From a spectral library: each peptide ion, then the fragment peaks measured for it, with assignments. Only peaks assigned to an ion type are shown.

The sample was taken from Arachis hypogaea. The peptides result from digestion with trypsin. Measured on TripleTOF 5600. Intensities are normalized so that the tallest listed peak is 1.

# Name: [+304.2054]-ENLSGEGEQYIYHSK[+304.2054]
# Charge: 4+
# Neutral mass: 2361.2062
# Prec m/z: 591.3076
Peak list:
(102.055 0.083) [E immonium] | (110.072 0.258) [H immonium] | (136.076 0.195) [Y immonium] | (305.211 0.183) [whole tag] |
(419.739 0.058) [y4++] | (434.251 0.513) [b1] | (451.314 0.262) [y1] | (520.296 0.126) [a2] |
(531.266 0.073) [b2-NH3] | (538.348 0.338) [y2] | (548.296 1.000) [b2] | (633.374 0.097) [a3] |
(661.373 0.301) [b3] | (675.404 0.095) [y3] | (748.415 0.078) [b4] | (805.427 0.068) [b5] |
(838.477 0.312) [y4] | (851.419 0.088) [y12++] | (951.543 0.068) [y5] | (1242.666 0.082) [y7] |
(1428.728 0.119) [y9] | (1557.806 0.066) [y10] | (1614.790 0.178) [y11]
$$$$
Confidence: 0.99

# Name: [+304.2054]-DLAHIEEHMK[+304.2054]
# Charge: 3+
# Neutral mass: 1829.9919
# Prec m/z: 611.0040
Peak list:
(110.071 1.000) [H immonium] | (209.101 0.086) [internal-AH] | (360.209 0.162) [y3++] | (420.239 0.714) [b1] |
(451.313 0.491) [y1] | (505.329 0.126) [a2] | (533.333 0.322) [b2] | (576.377 0.066) [a3] |
(582.359 0.153) [y2] | (604.362 0.790) [b3] | (741.421 0.304) [b4] | (848.471 0.086) [y4] |
(977.499 0.128) [y5] | (983.550 0.108) [b6] | (1112.583 0.116) [b7] | (1249.664 0.077) [b8]
$$$$
Confidence: 0.99